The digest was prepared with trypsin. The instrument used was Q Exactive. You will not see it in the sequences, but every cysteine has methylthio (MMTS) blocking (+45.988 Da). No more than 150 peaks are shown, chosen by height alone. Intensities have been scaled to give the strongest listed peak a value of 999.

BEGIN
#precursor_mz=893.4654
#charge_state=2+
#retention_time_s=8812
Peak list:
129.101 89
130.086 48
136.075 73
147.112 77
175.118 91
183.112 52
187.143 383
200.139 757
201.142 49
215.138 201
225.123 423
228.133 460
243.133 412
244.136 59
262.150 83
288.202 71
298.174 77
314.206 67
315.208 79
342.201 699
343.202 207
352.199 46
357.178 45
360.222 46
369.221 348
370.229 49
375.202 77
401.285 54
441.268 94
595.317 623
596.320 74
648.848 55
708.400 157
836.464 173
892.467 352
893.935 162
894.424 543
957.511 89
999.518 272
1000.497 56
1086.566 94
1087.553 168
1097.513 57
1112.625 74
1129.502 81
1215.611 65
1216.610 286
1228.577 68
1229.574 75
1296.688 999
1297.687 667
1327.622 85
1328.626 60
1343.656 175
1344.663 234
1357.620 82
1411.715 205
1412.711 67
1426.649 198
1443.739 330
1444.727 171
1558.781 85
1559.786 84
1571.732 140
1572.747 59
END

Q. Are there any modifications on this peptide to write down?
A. Negative.

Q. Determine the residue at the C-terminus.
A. R (arginine).

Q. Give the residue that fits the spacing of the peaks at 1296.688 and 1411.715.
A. The observed gap, 115.027, agrees with the residue mass of aspartate (D), 115.027.

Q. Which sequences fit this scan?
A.
  NLFDPSLYQIPEPPR [near certain]

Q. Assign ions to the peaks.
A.
  1296.69 y11
  200.14 a2
  1297.69 y11 iso1
  595.32 y5
  228.13 b2
  369.22 y3
  999.52 y8
  1411.72 y12
  836.46 y7
  708.40 y6
  175.12 y1
  1558.78 y13
  1559.79 y13 iso1
  375.20 b3
  298.17 internal PSL
  596.32 y5 iso1
  136.08 imm. Y
  1412.71 y12 iso1
  648.85 y11++
  201.14 a2 iso1
  352.20 y3-NH3

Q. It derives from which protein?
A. Uncharacterized transporter SLY41 (SLY41, P22215), residues 18 to 32.

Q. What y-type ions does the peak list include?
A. y1, y3, y5, y6, y7, y8, y11, y12 and y13.